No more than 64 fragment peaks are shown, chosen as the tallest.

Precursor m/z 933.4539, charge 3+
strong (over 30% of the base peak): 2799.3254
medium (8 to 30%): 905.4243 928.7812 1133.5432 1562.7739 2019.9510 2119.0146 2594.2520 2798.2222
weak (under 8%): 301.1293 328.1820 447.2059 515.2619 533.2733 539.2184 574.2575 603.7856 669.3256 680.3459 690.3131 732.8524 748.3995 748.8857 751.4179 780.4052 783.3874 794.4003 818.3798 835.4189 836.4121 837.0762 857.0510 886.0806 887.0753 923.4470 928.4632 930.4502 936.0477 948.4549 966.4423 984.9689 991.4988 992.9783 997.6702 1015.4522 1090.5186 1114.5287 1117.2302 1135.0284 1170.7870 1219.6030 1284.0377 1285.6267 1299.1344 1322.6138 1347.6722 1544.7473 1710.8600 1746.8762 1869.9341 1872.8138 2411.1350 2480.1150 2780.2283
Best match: GFSAGLFVC[Carbamidomethyl]NYSPAGNFIGFRPYTR, 90%
Theoretical neutral mass: 2797.3435 Da; Mass error: -1.3 ppm; Bond coverage: 7 of 24; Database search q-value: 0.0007; Protein's organism: Mus musculus; Measured neutral mass: 2797.340 Da
Annotated peaks: y13 2+ at 748.3995, y16 2+ +NYS at 930.4502, y17 +C[Carbamidomethyl] at 2019.9510, y18 +V at 2119.0146, y19 2+ +F at 1133.5432, y22 3+ +AGL at 836.4121, y23 +S at 2594.2520, b6 at 533.2733, b7 +F at 680.3459, y14-NH3 2+ at 783.3874, b6-H2O at 515.2619

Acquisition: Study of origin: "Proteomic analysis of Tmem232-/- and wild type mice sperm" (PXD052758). The biological source of the sample is Mus musculus. Conditions of this sample: material: sperm from caudal epididymis; time: 8 weeks old; multiplexed genotypes: Tmem232 knockout and wild type. Protein digestion was performed with trypsin. The instrument was timsTOF Pro. These are deconvoluted peaks, so an ion of higher charge, the precursor included, can appear at its 1+ m/z.